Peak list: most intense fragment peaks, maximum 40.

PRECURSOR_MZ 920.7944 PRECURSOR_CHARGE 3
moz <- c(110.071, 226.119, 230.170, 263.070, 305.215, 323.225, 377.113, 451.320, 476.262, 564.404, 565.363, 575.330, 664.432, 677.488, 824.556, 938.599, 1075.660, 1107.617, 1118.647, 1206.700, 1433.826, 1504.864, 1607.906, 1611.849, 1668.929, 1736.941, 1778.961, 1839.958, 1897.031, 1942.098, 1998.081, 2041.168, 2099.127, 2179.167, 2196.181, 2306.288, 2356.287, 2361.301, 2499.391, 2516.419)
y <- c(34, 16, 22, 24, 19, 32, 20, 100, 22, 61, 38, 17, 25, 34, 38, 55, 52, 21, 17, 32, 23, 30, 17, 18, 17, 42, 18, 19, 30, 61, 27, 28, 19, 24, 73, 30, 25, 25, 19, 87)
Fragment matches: 451.320 y1; 564.404 y2; 677.488 y3; 824.556 y4; 938.599 y5; 1075.660 y6; 1206.700 y7; 1433.826 y9; 1504.864 y10; 1897.031 y13; 1998.081 y14; 2099.127 y15; 2196.181 y16; 1778.961 y12-NH3; 2179.167 y16-NH3; 263.070 M[Oxidation]D internal; 377.113 M[Oxidation]DN internal; 110.071 imm H; 305.215 whole tag
ID: STM[Oxidation]DNPTTTQYANLMHNFILK[TMTpro]
Certainty: 90%
Other candidates: STMDNP[Oxidation]TTTQYANLMHNFILK[TMTpro] [5%]
The fragments leave the site open.
Calculated monoisotopic mass: 2759.3583 Da
Mass error: +1.1 ppm
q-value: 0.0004
From protein: Dynein light chain roadblock-type 1 (Dynlrb1, P62628)
Protein positions: 32-52

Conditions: This sample is of Rattus norvegicus origin. Sample details: material: hippocampus; time: young adult (8 weeks old at start); tmt mix: ethanol gavage and water gavage rats; fraction: 7. Cleavage enzyme: trypsin. Spectra were acquired on Q Exactive HF.